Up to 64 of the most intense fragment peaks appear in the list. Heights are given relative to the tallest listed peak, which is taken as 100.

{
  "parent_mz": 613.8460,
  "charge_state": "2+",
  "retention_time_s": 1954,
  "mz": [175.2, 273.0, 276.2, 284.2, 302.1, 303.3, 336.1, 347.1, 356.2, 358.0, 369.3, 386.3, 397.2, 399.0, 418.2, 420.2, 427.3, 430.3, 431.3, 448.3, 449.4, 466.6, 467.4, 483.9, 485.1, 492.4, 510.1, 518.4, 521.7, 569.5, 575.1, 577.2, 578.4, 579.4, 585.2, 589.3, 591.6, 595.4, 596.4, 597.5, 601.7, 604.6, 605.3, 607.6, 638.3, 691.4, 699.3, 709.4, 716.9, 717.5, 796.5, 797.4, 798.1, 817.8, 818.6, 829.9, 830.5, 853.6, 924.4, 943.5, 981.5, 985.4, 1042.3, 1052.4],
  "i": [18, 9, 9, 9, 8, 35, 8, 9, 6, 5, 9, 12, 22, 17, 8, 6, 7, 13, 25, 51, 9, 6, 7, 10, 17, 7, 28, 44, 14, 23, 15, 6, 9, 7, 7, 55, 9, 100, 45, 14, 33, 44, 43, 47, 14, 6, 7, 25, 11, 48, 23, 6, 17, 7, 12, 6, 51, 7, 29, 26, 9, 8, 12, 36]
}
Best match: SPVILQASQGAR
Confidence: very strong, 99%
Modified residues: none | Chemical formula: C52H91N17O17 | Calculated monoisotopic mass: 1225.6779 Da | Share of listed intensity explained: 47% | Backbone bonds with an ion: 10 of 11 | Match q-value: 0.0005 | Protein match: Fructose-bisphosphate aldolase (SAMN02745229_02846, A0A1M5ZZD1) | Species: Butyrivibrio fibrisolvens | Neutral mass: 1225.677 Da
Matched peaks: 175.2 [y1] | 284.2 [b3] | 303.3 [y3] | 369.3 [a4] | 397.2 [b4] | 431.3 [y4] | 492.4 [b5-H2O] | 510.1 [b5] | 518.4 [y5] | 521.7 [y10 2+] | 589.3 [y6] | 604.6 [p-H2O 2+] | 638.3 [b6] | 691.4 [b7-H2O] | 699.3 [y7-H2O] | 709.4 [b7] | 717.5 [y7] | 796.5 [b8] | 797.4 [b8 isotope] | 830.5 [y8] | 924.4 [b9] | 943.5 [y9] | 981.5 [b10] | 1052.4 [b11]

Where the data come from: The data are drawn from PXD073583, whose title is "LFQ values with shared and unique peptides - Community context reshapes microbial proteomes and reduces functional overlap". Synthetic consortia of gut-derived bacteria were grown as single cultures, pairwise cultures and four-member communities in YCFA medium with wheat straw fiber or fructose as the carbon source. Proteomes of cell pellets and supernatants were profiled to test how community partners, versus carbon source, shape each species' protein abundance and functional overlap. Cell pellets sonicated, proteins separated by SDS-PAGE with in-gel digestion, or S-Trap plus basic pH reversed-phase fractionation for pairwise pellets; supernatants enriched with StrataClean beads then gel. C18 nanoLC, CID data-dependent MS/MS on LTQ Orbitrap, Velos Pro or Elite. Recorded for this sample: medium: YCFA medium. The protease used was trypsin. Peptides were fragmented with CID. Fragments were measured at unit resolution, so match them within 0.5 m/z.